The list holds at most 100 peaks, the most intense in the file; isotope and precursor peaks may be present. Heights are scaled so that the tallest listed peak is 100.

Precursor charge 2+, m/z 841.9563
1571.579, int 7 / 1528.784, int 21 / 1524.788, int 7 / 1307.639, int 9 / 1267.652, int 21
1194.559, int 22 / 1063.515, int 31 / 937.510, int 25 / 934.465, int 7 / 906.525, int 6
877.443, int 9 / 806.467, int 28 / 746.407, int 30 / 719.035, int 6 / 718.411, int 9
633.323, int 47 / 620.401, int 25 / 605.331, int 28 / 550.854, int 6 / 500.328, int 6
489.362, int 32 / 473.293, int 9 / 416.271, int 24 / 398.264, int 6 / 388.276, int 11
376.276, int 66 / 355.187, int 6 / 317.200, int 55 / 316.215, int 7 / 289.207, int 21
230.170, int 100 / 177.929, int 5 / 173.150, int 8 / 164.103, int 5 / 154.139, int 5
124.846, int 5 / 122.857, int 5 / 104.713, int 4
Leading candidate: [+229.1629]-SVGC[+57.0215]IMGEMIK[+229.1629]
P(correct): 99%
Modifications: a TMT 6/10/11-plex tag on the N-terminus, carbamidomethylation on C4 and a TMT 6/10/11-plex tag on K11
Molecular formula: C66[13C]8H129N15[15N]2O20S3
Calculated mass: 1681.8971 Da
Error: +0.6 ppm
Explained intensity: 85%
Cleavages seen: 10 of 10
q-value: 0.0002
From protein: Isoform 3 of Mitogen-activated protein kinase 8 (MAPK8, P45983-3)
Location: 210-220
Taxon: Homo sapiens
Observed mass: 1681.898 Da
Cleavage: one end was not made by the enzyme
Residues the ladder does not order: none
What each peak is:
y1	376.276
y2	489.362
y3	620.401
y5	806.467
y6	937.510
y9	1267.652
b1	317.200
b2	416.271
b3	473.293
b4	633.323
b5	746.407
b6	877.443
b7	934.465
b8	1063.515
b9	1194.559
b10	1307.639
b2-H2O	398.264
a1	289.207
a2	388.276
a4	605.331
a5	718.411
cleaved tag	230.170

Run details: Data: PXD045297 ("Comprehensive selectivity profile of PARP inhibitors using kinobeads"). Sample source (organism): Homo sapiens. The sample: material: lysate mix of HEK293, K-562, HepG2 cells and placenta; method: kinobeads pull-down, TMT labelled. Protease: trypsin.